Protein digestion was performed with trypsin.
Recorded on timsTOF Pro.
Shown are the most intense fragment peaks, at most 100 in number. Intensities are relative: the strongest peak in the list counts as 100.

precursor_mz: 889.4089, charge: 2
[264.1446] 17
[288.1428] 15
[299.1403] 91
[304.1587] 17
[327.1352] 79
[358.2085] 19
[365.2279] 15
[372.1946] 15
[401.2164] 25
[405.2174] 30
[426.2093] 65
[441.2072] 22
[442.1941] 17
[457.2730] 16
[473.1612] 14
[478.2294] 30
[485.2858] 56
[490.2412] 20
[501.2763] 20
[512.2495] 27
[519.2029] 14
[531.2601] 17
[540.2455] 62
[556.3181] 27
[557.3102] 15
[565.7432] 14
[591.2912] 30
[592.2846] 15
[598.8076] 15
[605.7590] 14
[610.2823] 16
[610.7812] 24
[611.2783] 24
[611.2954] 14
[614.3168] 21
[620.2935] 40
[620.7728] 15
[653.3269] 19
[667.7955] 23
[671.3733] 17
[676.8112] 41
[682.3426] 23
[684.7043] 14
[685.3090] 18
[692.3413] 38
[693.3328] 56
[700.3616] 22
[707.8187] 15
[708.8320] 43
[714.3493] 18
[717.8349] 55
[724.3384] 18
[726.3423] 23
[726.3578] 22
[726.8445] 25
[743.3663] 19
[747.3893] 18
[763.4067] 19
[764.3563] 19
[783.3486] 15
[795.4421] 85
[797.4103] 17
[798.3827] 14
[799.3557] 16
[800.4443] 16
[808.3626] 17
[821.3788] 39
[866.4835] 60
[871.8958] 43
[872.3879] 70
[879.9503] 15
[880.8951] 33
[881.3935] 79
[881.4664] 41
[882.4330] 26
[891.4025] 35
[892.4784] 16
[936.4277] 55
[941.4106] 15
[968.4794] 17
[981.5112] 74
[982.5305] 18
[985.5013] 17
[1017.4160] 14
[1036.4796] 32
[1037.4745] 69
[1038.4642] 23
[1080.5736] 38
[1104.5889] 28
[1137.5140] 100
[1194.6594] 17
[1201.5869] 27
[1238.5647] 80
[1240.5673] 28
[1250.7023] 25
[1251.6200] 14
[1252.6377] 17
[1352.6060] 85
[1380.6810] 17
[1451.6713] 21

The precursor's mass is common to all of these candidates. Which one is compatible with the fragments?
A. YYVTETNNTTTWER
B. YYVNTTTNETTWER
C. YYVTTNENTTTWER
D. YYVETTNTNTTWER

Option: B; peptide: YYVNTTTNETTWER. Matched ions (b and y): 10 for A, 15 for B, 11 for C and 10 for D.

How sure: near certain, 99%
Explained peaks: 299.14 is a2, 304.16 is y2, 327.14 is b2, 426.21 is b3, 478.23 is int. YVNT, 490.24 is y3, 512.25 is a4, 540.25 is b4, 591.29 is y4, 610.78 is y10-H2O^2, 611.28 is y10-NH3^2, 667.80 is y11-H2O^2, 676.81 is y11^2, 692.34 is y5, 717.83 is y12-NH3^2, 724.34 is b6-H2O, 726.34 is y12^2, 726.84 is y12^2 13C, 799.36 is y13-NH3^2, 821.38 is y6, 880.90 is p-NH3^2, 1036.48 is y8, 1137.51 is y9, 1238.56 is y10, 1352.61 is y11, 1451.67 is y12